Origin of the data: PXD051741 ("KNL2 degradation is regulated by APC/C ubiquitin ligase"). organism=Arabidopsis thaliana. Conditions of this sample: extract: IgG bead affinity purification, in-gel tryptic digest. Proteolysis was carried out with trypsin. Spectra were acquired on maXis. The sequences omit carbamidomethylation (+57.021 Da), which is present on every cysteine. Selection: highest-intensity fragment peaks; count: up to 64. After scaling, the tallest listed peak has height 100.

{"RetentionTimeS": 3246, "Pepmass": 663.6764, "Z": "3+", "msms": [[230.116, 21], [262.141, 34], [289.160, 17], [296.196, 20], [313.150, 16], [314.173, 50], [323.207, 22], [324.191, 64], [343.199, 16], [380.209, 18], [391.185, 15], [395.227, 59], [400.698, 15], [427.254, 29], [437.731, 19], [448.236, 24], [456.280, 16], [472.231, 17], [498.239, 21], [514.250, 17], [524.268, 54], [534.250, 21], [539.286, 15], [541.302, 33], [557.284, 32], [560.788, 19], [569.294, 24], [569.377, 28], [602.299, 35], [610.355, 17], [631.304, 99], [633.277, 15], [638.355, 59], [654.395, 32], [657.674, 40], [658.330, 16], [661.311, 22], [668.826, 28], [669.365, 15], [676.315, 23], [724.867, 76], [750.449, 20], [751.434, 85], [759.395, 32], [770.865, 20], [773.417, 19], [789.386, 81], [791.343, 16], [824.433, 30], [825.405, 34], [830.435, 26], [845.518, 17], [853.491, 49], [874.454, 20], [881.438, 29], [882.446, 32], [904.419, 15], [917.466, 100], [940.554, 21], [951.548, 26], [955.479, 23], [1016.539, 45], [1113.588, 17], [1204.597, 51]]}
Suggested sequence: QVLAELMGMVSAKPNASDK (confident, 99%)
Modified residues: none
Calculated monoisotopic mass: 1988.0071 Da
Mass error: +0.1 ppm
Share of listed intensity explained: 52%
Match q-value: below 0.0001
Order not shown by the fragments: Q1-V2, L3-A4, L6-M7, G8-M9, N15-S17, D18-K19
Fragment ions:
y2: 262.141
internal LAE: 314.173
b3-H2O: 323.207
b3-NH3: 324.191
y7++: 380.209
b4-NH3: 395.227
internal LAEL: 427.254
b5-NH3: 524.268
y5: 534.250
b5: 541.302
y6: 631.304
p-H2O+++: 657.674
y14++: 724.867
y7: 759.395
y15++: 789.386
b8-H2O: 824.433
b8-NH3: 825.405
y8: 830.435
y17++: 881.438
y9: 917.466
b9-H2O: 955.479
y10: 1016.539
y12: 1204.597